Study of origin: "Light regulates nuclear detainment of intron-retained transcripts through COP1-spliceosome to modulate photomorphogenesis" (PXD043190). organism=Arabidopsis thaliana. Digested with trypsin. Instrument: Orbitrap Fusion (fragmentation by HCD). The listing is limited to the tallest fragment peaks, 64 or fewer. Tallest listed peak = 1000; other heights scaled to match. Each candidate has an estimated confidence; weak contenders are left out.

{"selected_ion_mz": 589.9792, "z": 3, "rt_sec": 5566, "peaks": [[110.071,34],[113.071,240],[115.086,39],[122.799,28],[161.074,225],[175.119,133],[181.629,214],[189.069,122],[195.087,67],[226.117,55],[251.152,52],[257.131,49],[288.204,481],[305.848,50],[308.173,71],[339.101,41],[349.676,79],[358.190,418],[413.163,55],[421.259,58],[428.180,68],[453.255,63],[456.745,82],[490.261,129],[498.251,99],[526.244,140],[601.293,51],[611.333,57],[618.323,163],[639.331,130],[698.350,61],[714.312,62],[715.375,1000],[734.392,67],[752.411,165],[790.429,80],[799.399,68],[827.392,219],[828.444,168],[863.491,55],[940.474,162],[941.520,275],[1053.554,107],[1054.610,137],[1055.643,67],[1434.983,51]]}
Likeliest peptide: GMLSMGHILIPQSDLR - secure
Chemical formula: C76H130N22O22S2; Calculated mass: 1766.9171 Da; Explained intensity: 68%; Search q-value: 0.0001; Cleavage: one end was not made by the enzyme
Fragment matches: 175.119 -> y1; 288.204 -> y2; 490.261 -> y4; 618.323 -> y5; 715.375 -> y6; 358.190 -> y6²⁺; 828.444 -> y7; 1054.610 -> y9; 790.429 -> y14²⁺; 189.069 -> b2; 714.312 -> b7; 827.392 -> b8; 940.474 -> b9; 1053.554 -> b10; 601.293 -> y5-NH3; 698.350 -> y6-NH3; 349.676 -> y6-NH3²⁺; 161.074 -> a2; 799.399 -> a8; 195.087 -> internal GH; 226.117 -> internal PQ; 251.152 -> internal HI; 308.173 -> internal GHI; 428.180 -> internal PQSD; 110.071 -> immonium H